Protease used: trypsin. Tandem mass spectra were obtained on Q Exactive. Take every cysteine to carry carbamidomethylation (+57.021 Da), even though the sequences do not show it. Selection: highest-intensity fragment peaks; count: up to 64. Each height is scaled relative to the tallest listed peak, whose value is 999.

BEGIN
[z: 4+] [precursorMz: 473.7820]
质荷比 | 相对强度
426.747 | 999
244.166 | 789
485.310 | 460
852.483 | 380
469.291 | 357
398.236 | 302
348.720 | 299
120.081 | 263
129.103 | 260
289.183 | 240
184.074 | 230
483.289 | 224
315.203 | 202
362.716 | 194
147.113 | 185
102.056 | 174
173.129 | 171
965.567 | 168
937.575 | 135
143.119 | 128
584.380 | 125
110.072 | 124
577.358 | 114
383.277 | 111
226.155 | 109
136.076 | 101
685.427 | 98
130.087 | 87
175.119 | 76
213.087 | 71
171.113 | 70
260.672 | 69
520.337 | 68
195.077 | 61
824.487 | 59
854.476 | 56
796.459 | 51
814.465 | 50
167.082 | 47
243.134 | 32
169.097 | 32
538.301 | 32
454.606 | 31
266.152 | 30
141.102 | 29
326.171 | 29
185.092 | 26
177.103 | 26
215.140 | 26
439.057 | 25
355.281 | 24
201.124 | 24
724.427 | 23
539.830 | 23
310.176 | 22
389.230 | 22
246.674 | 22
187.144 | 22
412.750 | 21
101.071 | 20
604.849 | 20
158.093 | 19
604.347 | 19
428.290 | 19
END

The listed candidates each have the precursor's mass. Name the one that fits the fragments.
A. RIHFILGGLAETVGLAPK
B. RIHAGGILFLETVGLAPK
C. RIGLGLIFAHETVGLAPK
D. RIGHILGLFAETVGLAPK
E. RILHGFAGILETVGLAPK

The answer is E. The number of matched b and y ions is 10 for A, 12 for B, 10 for C, 12 for D and 22 for E.

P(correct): 99%
Identified fragments: imm E 102.056; imm H 110.072; imm F 120.081; y1-H2O 129.103; y1-NH3 130.087; internal-AP-CO 141.102; internal-GI-CO 143.119; y1 147.113; internal-AP 169.097; internal-GI 171.113; internal-TV-CO 173.129; internal-TV 201.124; internal-LE-CO 215.140; y2-H2O 226.155; internal-LE 243.134; y2 244.166; b4++ 260.672; b5++ 289.183; y3 315.203; a3 355.281; b6++ 362.716; b3 383.277; b7-H2O++ 389.230; b7++ 398.236; b8++ 426.747; y4 428.290; b9++ 483.289; y5 485.310; b4 520.337; b10++ 539.830; b5 577.358; y6 584.380; b11++ 604.347; b11++ iso1 604.849; y7 685.427; b6 724.427; y8-H2O 796.459; y8 814.465; a8 824.487; b8 852.483; a9 937.575; b9 965.567